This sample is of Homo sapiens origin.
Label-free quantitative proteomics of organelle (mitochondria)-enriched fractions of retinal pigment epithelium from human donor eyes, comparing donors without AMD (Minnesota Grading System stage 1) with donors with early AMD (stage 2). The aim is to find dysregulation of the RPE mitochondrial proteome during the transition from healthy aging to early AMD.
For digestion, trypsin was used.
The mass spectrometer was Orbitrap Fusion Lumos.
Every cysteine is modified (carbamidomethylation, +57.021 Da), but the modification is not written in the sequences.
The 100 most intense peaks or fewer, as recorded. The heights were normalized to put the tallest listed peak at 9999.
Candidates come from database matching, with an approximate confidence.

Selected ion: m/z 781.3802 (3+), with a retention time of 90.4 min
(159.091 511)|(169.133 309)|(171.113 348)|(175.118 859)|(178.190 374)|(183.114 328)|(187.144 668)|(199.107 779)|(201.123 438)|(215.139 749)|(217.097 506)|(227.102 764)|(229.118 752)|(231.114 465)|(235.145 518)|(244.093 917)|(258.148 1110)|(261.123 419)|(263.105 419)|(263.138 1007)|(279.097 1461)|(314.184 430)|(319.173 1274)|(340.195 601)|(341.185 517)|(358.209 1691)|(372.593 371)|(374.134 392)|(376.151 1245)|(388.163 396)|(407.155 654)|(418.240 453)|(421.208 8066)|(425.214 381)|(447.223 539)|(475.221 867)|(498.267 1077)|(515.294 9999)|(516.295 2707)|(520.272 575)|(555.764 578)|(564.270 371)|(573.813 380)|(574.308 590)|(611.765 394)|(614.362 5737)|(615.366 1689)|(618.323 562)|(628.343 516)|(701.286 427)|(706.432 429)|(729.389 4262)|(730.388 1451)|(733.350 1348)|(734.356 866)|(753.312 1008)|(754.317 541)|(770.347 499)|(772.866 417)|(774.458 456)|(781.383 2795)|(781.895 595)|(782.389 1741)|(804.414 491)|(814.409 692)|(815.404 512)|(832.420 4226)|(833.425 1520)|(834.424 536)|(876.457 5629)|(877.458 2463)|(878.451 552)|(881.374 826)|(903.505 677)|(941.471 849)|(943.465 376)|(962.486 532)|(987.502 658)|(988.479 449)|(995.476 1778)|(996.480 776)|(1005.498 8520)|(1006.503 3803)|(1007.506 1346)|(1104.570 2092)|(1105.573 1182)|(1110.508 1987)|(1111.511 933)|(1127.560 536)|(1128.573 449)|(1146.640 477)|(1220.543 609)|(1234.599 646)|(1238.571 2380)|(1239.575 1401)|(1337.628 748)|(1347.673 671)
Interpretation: KTQPYDVYDQVEFDVPVGSR, secure
Modifications: none | Calculated mass: 2341.1226 Da | Precursor error: -1.7 ppm | Share of listed intensity explained: 74% | Bonds covered: 15 of 19 | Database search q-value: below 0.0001 | Organism: Homo sapiens | Precursor neutral mass: 2341.119 Da
Peaks accounted for:
515.294: y5
1005.498: y9
614.362: y6
876.457: y8
729.389: y7
832.420: b7
1006.503: y9 isotope
781.383: precursor^3+
516.295: y5 isotope
877.458: y8 isotope
1238.571: b10
1104.570: y10
1110.508: b9
995.476: b8
358.209: b3
615.366: y6 isotope
833.425: b7 isotope
279.097: internal YD
730.388: y7 isotope
1239.575: b10 isotope
733.350: b6
1007.506: y9 2nd isotope
319.173: y3
376.151: internal PYD
1105.573: y10 isotope
258.148: y5^2+
498.267: y5-NH3
753.312: internal PYDVYD
263.138: internal VY
1111.511: b9 isotope
244.093: internal DQ
475.221: internal PYDV
734.356: b6 isotope
175.118: y1
996.480: b8 isotope
229.118: internal VE
1337.628: b11
814.409: b7-H2O
407.155: internal YDQ
1220.543: b10-H2O
340.195: b3-H2O
555.764: b9^2+
618.323: b5
754.317: internal PYDVYD isotope
834.424: b7 2nd isotope
235.145: internal VY-CO
341.185: b3-NH3
418.240: y4
988.479: y9-NH3
201.123: internal VE-CO
261.123: internal PY